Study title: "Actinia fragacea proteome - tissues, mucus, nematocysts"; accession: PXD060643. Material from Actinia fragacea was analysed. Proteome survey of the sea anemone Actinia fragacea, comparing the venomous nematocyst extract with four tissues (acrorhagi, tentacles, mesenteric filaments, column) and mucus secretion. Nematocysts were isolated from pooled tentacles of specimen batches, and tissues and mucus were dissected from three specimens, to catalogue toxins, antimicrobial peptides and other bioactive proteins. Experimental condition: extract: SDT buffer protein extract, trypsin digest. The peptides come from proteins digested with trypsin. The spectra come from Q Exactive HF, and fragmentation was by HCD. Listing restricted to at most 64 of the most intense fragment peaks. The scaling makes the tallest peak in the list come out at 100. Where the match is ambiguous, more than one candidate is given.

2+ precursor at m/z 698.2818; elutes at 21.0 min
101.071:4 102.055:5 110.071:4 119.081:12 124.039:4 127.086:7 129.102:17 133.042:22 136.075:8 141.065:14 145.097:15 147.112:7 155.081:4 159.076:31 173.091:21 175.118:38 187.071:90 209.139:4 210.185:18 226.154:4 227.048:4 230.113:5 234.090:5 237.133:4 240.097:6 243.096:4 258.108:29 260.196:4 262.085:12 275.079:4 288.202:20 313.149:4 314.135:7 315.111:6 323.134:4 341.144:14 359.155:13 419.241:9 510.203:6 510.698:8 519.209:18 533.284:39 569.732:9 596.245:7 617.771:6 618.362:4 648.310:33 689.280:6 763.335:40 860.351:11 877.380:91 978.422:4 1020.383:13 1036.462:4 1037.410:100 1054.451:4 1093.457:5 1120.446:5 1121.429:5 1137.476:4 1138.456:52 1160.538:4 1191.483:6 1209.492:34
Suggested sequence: GEATC(+57.02)NDDNMLR (99%)
Calculated monoisotopic mass: 1394.5555 Da
Explained intensity: 83%
Cleavages seen: 10 of 11
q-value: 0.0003
Order not fixed by the main ion series: G1-E2
Assigned peaks: 175.118 is y1 | 288.202 is y2 | 419.241 is y3 | 533.284 is y4 | 648.310 is y5 | 763.335 is y6 | 877.380 is y7 | 1037.410 is y8 | 519.209 is y8++ | 1138.456 is y9 | 569.732 is y9++ | 1209.492 is y10 | 187.071 is b2 | 258.108 is b3 | 359.155 is b4 | 860.351 is y7-NH3 | 1020.383 is y8-NH3 | 510.203 is y8-H2O++ | 510.698 is y8-NH3++ | 1120.446 is y9-H2O | 1121.429 is y9-NH3 | 1191.483 is y10-H2O | 596.245 is y10-H2O++ | 240.097 is b3-H2O | 341.144 is b4-H2O | 159.076 is a2 | 230.113 is a3 | 689.280 is precursor-H2O++ | 145.097 is internal-AT-CO | 155.081 is internal-AT-H2O | 173.091 is internal-AT | 234.090 is internal-TC(+57.02)-CO | 262.085 is internal-TC(+57.02) | 275.079 is internal-C(+57.02)N | 102.055 is immonium E | 133.042 is immonium C(cam)